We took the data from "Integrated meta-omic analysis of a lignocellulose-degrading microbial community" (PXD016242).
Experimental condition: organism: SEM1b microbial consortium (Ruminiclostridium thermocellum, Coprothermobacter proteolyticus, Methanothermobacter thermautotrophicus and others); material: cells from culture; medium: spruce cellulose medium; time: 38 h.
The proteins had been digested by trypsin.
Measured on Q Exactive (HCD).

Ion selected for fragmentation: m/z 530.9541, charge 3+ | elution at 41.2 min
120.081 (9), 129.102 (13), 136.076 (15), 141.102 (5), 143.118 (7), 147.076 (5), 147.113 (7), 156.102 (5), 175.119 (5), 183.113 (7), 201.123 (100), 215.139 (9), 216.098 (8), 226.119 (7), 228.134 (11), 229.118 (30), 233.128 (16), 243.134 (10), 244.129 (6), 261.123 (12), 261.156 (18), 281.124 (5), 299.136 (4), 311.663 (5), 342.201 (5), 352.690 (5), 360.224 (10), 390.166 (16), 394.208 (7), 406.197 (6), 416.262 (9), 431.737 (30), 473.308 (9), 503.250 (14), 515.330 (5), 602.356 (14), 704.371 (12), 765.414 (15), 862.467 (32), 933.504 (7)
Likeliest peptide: DILNTTAPYELVNK (99%)
Precursor error: +6.5 ppm | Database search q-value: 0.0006 | Protein match: UDP-N-acetylglucosamine 1-carboxyvinyltransferase (murA, A3DIN6) | Residues: 79-92 | Organism: Acetivibrio thermocellus
Identified fragments: y1 at 147.113; y2 at 261.156; y3 at 360.224; y4 at 473.308; y5 at 602.356; y6 at 765.414; y7 at 862.467; y7++ at 431.737; y8 at 933.504; b2 at 229.118; b3 at 342.201; y1-H2O at 129.102; y2-NH3 at 244.129; a2 at 201.123; internal EL-CO at 215.139; internal NT at 216.098; internal LN at 228.134; internal PY-CO at 233.128; internal EL at 243.134; internal PY at 261.123; internal PYE at 390.166; internal YEL at 406.197; internal PYEL at 503.250; Imm-Y at 136.076